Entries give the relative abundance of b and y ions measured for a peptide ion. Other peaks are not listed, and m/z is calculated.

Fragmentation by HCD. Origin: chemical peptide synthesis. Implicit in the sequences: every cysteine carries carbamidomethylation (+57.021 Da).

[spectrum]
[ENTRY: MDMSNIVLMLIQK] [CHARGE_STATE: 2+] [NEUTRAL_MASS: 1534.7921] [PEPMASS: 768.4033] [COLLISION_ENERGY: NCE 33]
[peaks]
1158.69  143 = y10
1071.66  131 = y9
957.62  190 = y8
844.53  598 = y7
745.46  378 = y6
632.38  268 = y5
579.19  116 = b5
501.34  262 = y4
388.26  319 = y3
378.12  171 = b3
275.17  316 = y2
247.07  999 = b2
147.11  253 = y1

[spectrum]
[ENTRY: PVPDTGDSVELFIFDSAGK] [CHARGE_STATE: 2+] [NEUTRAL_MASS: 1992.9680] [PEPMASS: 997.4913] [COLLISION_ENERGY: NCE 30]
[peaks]
1797.85  117 = y17
1700.80  43 = y16
1585.77  114 = y15
1484.73  97 = y14
1427.71  51 = y13
1370.68  24 = b13
1312.68  152 = y12
1257.60  21 = b12
1225.65  79 = y11
1126.58  264 = y10
948.96  47 = y18²⁺
899.43  999 = y17²⁺
884.45  190 = y8
737.38  160 = y7
624.30  246 = y6
477.23  96 = y5
362.20  169 = y4
275.17  51 = y3
204.13  99 = y2
197.13  160 = b2
147.11  51 = y1

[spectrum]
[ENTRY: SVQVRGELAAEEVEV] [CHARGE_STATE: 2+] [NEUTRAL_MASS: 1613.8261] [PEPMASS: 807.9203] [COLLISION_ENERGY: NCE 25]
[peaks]
1368.71  309 = b13
1269.64  493 = b12
1140.60  257 = b11
1011.56  381 = b10
940.52  369 = b9
869.48  198 = b8
756.40  106 = b7
749.38  211 = b14²⁺
684.86  225 = b13²⁺
635.33  999 = b12²⁺
570.80  429 = b11²⁺
570.34  95 = b5
506.28  127 = b10²⁺
346.20  99 = y3
247.13  210 = y2
187.11  81 = b2
118.09  35 = y1

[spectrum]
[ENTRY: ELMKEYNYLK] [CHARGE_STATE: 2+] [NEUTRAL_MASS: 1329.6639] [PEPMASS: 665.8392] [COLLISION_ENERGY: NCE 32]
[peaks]
1088.54  656 = y8
1071.48  234 = b8
957.50  884 = y7
908.42  377 = b7
829.41  999 = y6
794.38  151 = b6
700.37  490 = y5
631.31  114 = b5
601.32  222 = y9²⁺
544.78  490 = y8²⁺
537.30  192 = y4
502.27  45 = b4
479.26  319 = y7²⁺
454.71  27 = b7²⁺
423.26  201 = y3
374.17  66 = b3
260.20  454 = y2
243.13  807 = b2
147.11  725 = y1

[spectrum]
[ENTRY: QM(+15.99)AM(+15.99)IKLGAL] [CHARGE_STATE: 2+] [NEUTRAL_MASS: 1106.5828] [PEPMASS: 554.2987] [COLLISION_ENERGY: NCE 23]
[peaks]
979.53  77 = y9
976.50  84 = b9
848.44  117 = b7
832.50  833 = y8
761.46  308 = y7
735.35  44 = b6
614.42  580 = y6
607.26  187 = b5
501.34  999 = y5
494.17  79 = b4
490.27  128 = y9²⁺
488.75  348 = b9²⁺
424.72  77 = b7²⁺
416.75  268 = y8²⁺
381.23  49 = y7²⁺
373.24  248 = y4
347.14  56 = b3
276.10  341 = b2
260.16  155 = y3
203.14  261 = y2
132.10  682 = y1

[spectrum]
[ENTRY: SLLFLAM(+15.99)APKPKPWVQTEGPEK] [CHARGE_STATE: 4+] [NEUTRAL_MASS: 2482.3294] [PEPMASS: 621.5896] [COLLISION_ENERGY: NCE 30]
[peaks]
1395.73  78 = y12
1012.04  158 = y18²⁺
955.50  539 = y17²⁺
919.98  260 = y16²⁺
846.46  304 = y15²⁺
810.94  407 = y14²⁺
762.41  370 = y13²⁺
761.75  359 = y20³⁺
724.05  557 = y19³⁺
698.37  410 = y12²⁺
675.03  467 = y18³⁺
637.33  328 = y17³⁺
613.65  97 = y16³⁺
461.28  78 = b4
314.21  280 = b3
201.12  999 = b2
187.11  39 = y3²⁺
147.11  165 = y1

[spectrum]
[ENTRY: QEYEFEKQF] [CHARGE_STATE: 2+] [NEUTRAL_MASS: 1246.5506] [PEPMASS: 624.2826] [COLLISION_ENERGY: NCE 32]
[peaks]
1119.50  59 = y8
1082.48  56 = b8
990.46  422 = y7
954.42  315 = b7
827.39  394 = y6
698.35  710 = y5
551.28  459 = y4
550.21  126 = b4
541.74  175 = b8²⁺
477.71  138 = b7²⁺
422.24  999 = y3
421.17  228 = b3
414.20  31 = y6²⁺
294.14  515 = y2
258.11  802 = b2
166.09  719 = y1

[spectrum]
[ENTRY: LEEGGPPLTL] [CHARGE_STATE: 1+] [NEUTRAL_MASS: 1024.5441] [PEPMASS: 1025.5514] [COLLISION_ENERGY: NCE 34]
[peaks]
894.46  15 = b9
793.41  30 = b8
783.42  4 = y8
680.33  42 = b7
654.38  5 = y7
597.36  23 = y6
583.27  29 = b6
540.34  999 = y5
486.22  23 = b5
443.29  125 = y4
429.20  2 = b4
372.18  9 = b3
346.23  8 = y3
243.13  30 = b2
233.15  34 = y2
132.10  1 = y1

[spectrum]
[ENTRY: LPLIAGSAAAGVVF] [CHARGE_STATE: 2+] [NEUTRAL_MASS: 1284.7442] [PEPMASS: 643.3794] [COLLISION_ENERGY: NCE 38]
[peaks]
1021.60  72 = b12
922.54  342 = b11
865.51  84 = b10
794.48  600 = b9
723.44  311 = b8
652.40  88 = b7
565.37  64 = b6
508.35  128 = b5
437.31  202 = b4
324.23  562 = b3
265.15  629 = y2
211.14  610 = b2
166.09  999 = y1